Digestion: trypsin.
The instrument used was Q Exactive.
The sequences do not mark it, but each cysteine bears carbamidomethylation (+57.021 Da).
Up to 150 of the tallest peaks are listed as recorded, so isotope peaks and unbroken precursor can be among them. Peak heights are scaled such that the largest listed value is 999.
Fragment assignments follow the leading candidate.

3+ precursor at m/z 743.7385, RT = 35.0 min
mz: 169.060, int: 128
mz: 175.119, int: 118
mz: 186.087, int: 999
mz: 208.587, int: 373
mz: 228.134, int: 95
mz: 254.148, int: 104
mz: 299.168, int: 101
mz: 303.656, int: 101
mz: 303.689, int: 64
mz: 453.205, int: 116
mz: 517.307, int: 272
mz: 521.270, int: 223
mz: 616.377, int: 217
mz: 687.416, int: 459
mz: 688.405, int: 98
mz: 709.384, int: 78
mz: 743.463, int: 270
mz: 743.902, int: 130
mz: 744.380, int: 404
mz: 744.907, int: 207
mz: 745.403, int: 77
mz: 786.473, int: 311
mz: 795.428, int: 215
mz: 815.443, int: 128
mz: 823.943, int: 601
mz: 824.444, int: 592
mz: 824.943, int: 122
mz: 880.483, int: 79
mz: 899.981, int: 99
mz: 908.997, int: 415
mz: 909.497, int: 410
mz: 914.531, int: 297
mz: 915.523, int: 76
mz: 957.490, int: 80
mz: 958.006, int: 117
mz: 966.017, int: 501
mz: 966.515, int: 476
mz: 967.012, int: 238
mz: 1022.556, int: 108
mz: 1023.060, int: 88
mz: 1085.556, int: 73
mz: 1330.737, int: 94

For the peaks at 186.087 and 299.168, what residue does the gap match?
A residue mass of 113.084, that of leucine or isoleucine (L/I), matches the observed gap of 113.081.

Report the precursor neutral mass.
Computed: 2228.194 Da. Method: (m/z − 1.00728) × 3.

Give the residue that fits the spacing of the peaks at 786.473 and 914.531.
A residue mass of 128.059, that of glutamine (Q), matches the observed gap of 128.058.

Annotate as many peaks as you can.
175.119	y1
517.307	y5
616.377	y6
687.416	y7
786.473	y8
914.531	y9
1330.737	y13
709.384	y14++
795.428	y16++
823.943	y17++
880.483	y18++
908.997	y19++
966.017	y20++
1022.556	y21++
186.087	b2
299.168	b3
815.443	y17-NH3++
899.981	y19-H2O++
957.490	y20-NH3++
169.060	b2-NH3
453.205	b5-NH3
228.134	internal NI
824.444	y17++ 13C
824.943	y17++ 13C2
909.497	y19++ 13C
966.515	y20++ 13C
967.012	y20++ 13C2
1023.060	y21++ 13C

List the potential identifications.
* ANINGLGTASSSNKQVAVTAGLR (confidence 99%)

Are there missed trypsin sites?
Cleavage did not occur after K14; the total is 1.

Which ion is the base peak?
m/z 186.087 is assigned as b2, that is, the first 2 residues (AN), charge 1+.

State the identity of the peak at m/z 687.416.
m/z 687.416 represents y7, namely the last 7 residues (AVTAGLR), charge 1+.

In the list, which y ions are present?
y1, y5, y6, y7, y8, y9, y13, y14, y16, y17, y18, y19, y20 and y21.